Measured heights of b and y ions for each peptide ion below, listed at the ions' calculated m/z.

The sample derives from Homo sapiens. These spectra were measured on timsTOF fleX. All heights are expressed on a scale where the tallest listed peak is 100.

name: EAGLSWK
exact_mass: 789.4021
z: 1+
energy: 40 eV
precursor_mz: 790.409
ions:
  333.192: 91  # y2
  420.224: 88  # y3
  458.225: 100  # b5
  533.308: 60  # y4
  590.330: 80  # y5
  644.304: 44  # b6
  661.367: 78  # y6

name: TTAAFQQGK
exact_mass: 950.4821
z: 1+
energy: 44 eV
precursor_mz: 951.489
ions:
  332.193: 57  # y3
  607.320: 49  # y5
  620.304: 42  # b6
  678.357: 92  # y6
  748.362: 100  # b7
  805.384: 68  # b8

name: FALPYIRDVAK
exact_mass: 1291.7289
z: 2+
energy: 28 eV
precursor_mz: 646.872
ions:
  219.113: 23  # b2
  332.197: 31  # b3
  429.250: 10  # b4
  592.313: 22  # b5
  864.494: 20  # y7
  961.547: 100  # y8
  1074.631: 18  # y9
  1075.594: 32  # b9
  1145.668: 21  # y10

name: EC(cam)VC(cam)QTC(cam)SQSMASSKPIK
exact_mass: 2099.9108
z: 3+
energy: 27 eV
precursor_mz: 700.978
ions:
  357.250: 68  # y3
  389.149: 53  # b3
  549.180: 33  # b4
  582.308: 100  # y11^2
  659.409: 43  # y6
  662.323: 92  # y12^2
  712.847: 59  # y13^2
  730.446: 87  # y7
  776.877: 64  # y14^2
  778.286: 67  # b6
  856.892: 98  # y15^2
  906.426: 8  # y16^2
  948.518: 19  # y9
  986.441: 82  # y17^2

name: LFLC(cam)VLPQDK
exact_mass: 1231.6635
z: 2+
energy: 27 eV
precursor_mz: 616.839
ions:
  487.251: 90  # y4
  600.335: 73  # y5
  746.427: 63  # b6
  859.434: 54  # y7
  972.518: 100  # y8

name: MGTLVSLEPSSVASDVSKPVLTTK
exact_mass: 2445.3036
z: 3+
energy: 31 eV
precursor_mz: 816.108
ions:
  502.269: 79  # b5
  589.301: 67  # b6
  672.890: 89  # y13^2
  702.385: 55  # b7
  808.449: 62  # y16^2
  831.428: 86  # b8
  872.970: 82  # y17^2
  929.512: 72  # y18^2
  973.028: 70  # y19^2
  1022.562: 100  # y20^2
  1174.668: 22  # y11
  1615.890: 32  # y16

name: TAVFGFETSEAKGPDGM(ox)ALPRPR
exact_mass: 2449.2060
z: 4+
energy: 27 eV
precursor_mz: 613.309
ions:
  263.166: 100  # y4^2
  272.160: 95  # b3
  457.255: 41  # y8^2
  525.326: 37  # y4
  563.295: 25  # y10^2
  623.319: 41  # b6
  655.854: 67  # y12^2
  691.372: 71  # y13^2
  752.361: 17  # b7
  799.409: 54  # y15^2
  849.933: 66  # y16^2
  914.455: 94  # y17^2
  987.989: 88  # y18^2
  1028.531: 19  # y9

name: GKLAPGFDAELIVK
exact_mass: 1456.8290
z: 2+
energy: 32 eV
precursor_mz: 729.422
ions:
  370.245: 88  # b4
  467.298: 100  # b5
  472.349: 64  # y4
  991.546: 11  # y9
  1088.599: 39  # y10
  1159.636: 47  # y11
  1212.662: 10  # b12

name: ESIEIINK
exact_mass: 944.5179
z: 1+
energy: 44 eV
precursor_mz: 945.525
ions:
  330.166: 100  # b3
  459.209: 79  # b4
  572.293: 44  # b5
  616.366: 27  # y5
  685.377: 54  # b6
  799.420: 66  # b7